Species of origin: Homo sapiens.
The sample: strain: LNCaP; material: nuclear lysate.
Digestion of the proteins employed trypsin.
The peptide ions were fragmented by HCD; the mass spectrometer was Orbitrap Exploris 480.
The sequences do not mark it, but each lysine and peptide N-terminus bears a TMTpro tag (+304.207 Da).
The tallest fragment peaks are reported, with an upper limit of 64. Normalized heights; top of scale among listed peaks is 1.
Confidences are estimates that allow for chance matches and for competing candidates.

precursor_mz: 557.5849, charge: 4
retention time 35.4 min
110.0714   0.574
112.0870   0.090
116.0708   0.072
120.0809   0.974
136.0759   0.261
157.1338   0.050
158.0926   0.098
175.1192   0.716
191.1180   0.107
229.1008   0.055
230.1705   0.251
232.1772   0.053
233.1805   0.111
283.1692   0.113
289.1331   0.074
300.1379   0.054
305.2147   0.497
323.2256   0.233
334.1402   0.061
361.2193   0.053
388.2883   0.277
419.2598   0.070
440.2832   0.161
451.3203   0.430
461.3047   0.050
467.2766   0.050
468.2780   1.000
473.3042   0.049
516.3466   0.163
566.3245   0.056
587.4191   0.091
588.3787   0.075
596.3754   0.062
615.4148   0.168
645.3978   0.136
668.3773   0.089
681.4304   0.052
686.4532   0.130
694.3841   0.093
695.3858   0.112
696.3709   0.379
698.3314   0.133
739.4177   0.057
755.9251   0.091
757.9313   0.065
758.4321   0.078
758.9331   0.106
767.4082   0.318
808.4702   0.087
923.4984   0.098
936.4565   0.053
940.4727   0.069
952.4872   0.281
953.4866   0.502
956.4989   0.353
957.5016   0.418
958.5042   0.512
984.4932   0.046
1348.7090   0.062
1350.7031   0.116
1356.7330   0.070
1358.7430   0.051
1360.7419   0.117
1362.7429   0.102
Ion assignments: {"immonium H": 110.0714, "immonium Y": 136.0759, "int. PMA": 300.1379, "cleaved tag": 305.2147, "a1": 440.2832, "y1": 451.3203, "b1": 468.2780, "y2": 588.3787, "y5(2+)": 596.3754, "y3": 645.3978, "a3": 668.3773, "y7(2+)": 681.4304, "b3": 696.3709, "a4": 739.4177, "b4": 767.4082, "b6": 923.4984}
Possible peptides:
1. YPMAVGLNKGHK - 99%
Modifications: only the fixed ones; Elemental formula: C83[13C]21H170N20[15N]6O24S; Precursor error: -1.1 ppm; Explained intensity: 35%; Bonds covered: 9 of 11; Protein: Large ribosomal subunit protein eL36 (RPL36, Q9Y3U8); Protein's organism: Homo sapiens; Precursor neutral mass: 2226.310 Da; Order not shown by the fragments: P2-M3, N8-K9